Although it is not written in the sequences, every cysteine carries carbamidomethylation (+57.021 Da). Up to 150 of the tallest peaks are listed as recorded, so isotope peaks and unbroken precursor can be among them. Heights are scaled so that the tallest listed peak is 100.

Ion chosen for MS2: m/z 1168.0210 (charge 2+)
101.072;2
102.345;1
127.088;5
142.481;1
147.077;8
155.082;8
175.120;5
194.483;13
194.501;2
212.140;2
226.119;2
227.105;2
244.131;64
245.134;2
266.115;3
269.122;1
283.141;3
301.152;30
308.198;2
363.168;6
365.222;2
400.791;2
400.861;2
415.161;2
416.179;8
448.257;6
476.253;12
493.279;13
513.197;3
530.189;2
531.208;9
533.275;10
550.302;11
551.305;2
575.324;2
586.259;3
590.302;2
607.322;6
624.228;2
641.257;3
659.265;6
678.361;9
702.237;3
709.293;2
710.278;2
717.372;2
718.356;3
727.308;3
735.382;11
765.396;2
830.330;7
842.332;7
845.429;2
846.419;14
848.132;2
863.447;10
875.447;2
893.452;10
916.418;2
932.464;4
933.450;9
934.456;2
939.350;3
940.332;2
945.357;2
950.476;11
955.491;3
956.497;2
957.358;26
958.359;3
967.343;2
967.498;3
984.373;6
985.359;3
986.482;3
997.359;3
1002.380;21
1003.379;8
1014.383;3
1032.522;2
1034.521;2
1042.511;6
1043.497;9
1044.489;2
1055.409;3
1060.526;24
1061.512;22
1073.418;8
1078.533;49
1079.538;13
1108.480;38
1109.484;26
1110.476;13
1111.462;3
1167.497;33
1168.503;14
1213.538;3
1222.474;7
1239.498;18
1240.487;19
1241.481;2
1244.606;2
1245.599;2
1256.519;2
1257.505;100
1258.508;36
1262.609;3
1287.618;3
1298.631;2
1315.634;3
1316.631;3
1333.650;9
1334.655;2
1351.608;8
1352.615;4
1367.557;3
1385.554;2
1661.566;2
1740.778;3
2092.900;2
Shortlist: {"QGPPLGGQQSQPSAGDGNQDDGPQ": "very high"}
Mods: none
Monoisotopic mass: 2334.0109 Da
Mass error: +7.1 ppm
Matched intensity: 67%
Precursor neutral mass: 2334.027 Da
Order not fixed by the main ion series: Q1-P3, P4-L5, P12-S13, G17-N18
Interpreted peaks: a1 101.072; int(GP-CO) 127.088; y1 147.077; int(GP) 155.082; y2-H2O 226.119; y2-NH3 227.105; y2 244.131; y2 isotope 245.134; b3-NH3 266.115; b3 283.141; y3 301.152; int(PPL) 308.198; b4-NH3 363.168; int(GPPL) 365.222; int(DGNQ) 415.161; y4 416.179; b5-NH3 476.253; b5 493.279; y5-H2O 513.197; y5 531.208; b6-NH3 533.275; b6 550.302; b6 isotope 551.305; b7-NH3 590.302; b7 607.322; y6-H2O 641.257; y6 659.265; b8-H2O 717.372; b8-NH3 718.356; b8 735.382; y8 830.330; b9-H2O 845.429; b9-NH3 846.419; b9 863.447; b10-H2O 932.464; b10-NH3 933.450; b10-NH3 isotope 934.456; y9 945.357; b10 950.476; y10-H2O 984.373; y10-NH3 985.359; y10 1002.380; y10 isotope 1003.379; y11-H2O 1055.409; b11-H2O 1060.526; b11-NH3 1061.512; y11 1073.418; b11 1078.533; b11 isotope 1079.538; y13-H2O 1239.498; y13-NH3 1240.487; y13-NH3 isotope 1241.481; b13-H2O 1244.606; b13-H2O isotope 1245.599; y13 1257.505; y13 isotope 1258.508; b13 1262.609; b14-H2O 1315.634; b14-H2O isotope 1316.631; b14 1333.650; b14 isotope 1334.655; y14-H2O 1367.557; y14 1385.554

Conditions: Species sampled: Homo sapiens. Recorded for this sample: material: saliva; clinical group: healthy; fraction: 7. Fragmentation used: HCD.